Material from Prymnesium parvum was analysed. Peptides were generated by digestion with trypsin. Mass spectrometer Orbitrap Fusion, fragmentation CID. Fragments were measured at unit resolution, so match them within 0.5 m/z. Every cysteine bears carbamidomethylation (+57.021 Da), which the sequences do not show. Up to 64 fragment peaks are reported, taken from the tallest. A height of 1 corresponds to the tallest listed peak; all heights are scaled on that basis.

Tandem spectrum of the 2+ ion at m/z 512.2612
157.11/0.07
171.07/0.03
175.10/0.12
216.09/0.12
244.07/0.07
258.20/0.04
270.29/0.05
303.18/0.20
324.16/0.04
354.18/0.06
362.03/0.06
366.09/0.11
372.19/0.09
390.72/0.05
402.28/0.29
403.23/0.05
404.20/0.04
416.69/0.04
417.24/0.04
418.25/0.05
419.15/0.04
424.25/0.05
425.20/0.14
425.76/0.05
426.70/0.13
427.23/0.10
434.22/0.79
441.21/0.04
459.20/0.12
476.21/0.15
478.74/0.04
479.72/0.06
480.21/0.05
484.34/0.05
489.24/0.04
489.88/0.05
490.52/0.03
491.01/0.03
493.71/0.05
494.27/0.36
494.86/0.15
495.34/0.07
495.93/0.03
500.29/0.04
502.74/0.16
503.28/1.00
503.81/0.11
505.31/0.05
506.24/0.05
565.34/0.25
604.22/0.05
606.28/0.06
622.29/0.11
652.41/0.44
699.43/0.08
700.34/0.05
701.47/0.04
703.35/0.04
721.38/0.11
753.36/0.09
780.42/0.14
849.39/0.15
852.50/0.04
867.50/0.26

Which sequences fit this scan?
1. GVSQSYVQR: 99%

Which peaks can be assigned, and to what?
{"y1": 175.10, "y2": 303.18, "y3": 402.28, "y4": 565.34, "y5": 652.41, "y6": 780.42, "y6++": 390.72, "y7": 867.50, "y7++": 434.22, "b3": 244.07, "b4": 372.19, "b5": 459.20, "b6": 622.29, "b7": 721.38, "b8": 849.39, "b4-H2O": 354.18, "b5-H2O": 441.21, "b6-H2O": 604.22, "b7-H2O": 703.35, "a3": 216.09, "p-H2O++": 503.28, "y3 iso1": 403.23}

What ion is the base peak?
The m/z 503.28 peak is p-H2O++, meaning the whole peptide after loss of water.